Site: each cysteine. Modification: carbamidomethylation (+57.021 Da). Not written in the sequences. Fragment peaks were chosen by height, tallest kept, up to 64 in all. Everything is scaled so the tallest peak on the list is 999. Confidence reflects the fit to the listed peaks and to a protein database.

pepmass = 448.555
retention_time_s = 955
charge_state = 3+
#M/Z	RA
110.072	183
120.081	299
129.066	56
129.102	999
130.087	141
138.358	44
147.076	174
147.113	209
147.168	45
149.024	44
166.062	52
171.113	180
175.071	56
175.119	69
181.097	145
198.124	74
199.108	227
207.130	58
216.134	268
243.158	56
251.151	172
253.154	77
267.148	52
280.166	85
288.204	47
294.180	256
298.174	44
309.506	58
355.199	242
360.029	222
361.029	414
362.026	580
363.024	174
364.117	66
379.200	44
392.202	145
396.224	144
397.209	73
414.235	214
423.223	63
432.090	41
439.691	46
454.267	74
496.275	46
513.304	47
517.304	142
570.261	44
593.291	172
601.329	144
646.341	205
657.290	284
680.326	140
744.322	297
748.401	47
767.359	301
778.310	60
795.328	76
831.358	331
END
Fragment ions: 147.113 [y1], 294.180 [y2], 423.223 [y3], 570.261 [y4], 657.290 [y5], 744.322 [y6], 831.358 [y7], 216.134 [b2], 414.235 [b4], 513.304 [b5], 129.102 [y1-H2O], 130.087 [y1-NH3], 593.291 [y5-CH4SO], 680.326 [y6-CH4SO], 767.359 [y7-CH4SO], 198.124 [b2-H2O], 199.108 [b2-NH3], 396.224 [b4-H2O], 397.209 [b4-NH3], 496.275 [b5-NH3], 280.166 [internal-PTV-H2O], 298.174 [internal-PTV], 364.117 [internal-SM(ox)E], 120.081 [imm F]
Candidates: {"SKPTVSSSM(ox)EFK": "99%"}
Modifications: oxidation on M9; Molecular formula: C57H94N14O21S; Intensity explained: 53%; Protein match: Apolipoprotein B-100 (APOB, P04114); Residues: 3450-3461; Taxon: Homo sapiens; Order not shown by the fragments: S1-K2, P3-T4

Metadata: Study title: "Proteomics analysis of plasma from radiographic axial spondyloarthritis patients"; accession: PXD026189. The biological material was derived from Homo sapiens. Recorded for this sample: material: depleted plasma; treatment: adalimumab; clinical group: axial spondyloarthritis, responder. The protease here was trypsin. The peptides were measured on Q Exactive HF.